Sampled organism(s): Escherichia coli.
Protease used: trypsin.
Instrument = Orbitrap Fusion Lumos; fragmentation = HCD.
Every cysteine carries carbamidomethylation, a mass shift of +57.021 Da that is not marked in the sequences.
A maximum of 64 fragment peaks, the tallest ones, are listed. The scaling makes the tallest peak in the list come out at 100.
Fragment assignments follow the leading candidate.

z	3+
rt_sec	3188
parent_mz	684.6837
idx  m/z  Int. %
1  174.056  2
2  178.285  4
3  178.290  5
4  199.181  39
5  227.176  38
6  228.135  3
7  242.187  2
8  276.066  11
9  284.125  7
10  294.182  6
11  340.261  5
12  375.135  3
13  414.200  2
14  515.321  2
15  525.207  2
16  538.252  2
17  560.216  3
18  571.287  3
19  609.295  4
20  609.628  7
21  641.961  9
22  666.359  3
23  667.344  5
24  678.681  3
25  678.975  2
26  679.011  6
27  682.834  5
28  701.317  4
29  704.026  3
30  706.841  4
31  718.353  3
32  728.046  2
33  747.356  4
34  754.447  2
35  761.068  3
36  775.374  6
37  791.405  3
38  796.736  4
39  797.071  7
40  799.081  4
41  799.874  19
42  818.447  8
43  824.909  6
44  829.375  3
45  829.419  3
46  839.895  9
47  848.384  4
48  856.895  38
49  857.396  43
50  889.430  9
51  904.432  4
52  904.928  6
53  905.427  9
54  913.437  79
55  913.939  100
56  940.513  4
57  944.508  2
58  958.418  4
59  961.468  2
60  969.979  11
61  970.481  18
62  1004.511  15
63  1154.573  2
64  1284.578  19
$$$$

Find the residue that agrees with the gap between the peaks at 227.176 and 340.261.
The residue matching the gap of 113.085 is leucine or isoleucine (L/I), residue mass 113.084.

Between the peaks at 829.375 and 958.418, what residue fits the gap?
The step is 129.043; glutamate (E) has residue mass 129.043 and matches it.

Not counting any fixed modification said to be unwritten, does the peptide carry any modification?
The answer is no.

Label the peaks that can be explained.
294.182 [y2 +FK], 538.252 [y4 +DE], 701.317 [y5 +Y], 829.375 [y6 +Q], 958.418 [y7 +E], 1284.578 [y10 +PTQ], 706.841 [y11++ +K], 799.874 [y13++ +GE], 856.895 [y14++ +N], 913.437 [y15++ +L], 609.295 [y15+++], 969.979 [y16++ +L], 227.176 [b2 +IL], 340.261 [b3 +L], 848.384 [y14-NH3++], 904.432 [y15-H2O++], 904.928 [y15-NH3++], 961.468 [y16-NH3++], 199.181 [a2], 678.681 [precursor-H2O+++], 679.011 [precursor-NH3+++], 228.135 [int. LN], 414.200 [int. LNGE], 609.628 [y15+++ M+1], 857.396 [y14++ M+1], 905.427 [y15-NH3++ M+1], 913.939 [y15++ M+1], 970.481 [y16++ M+1]

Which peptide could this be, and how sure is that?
{"ILLNGEKPTQEQYDEFK": "99%"}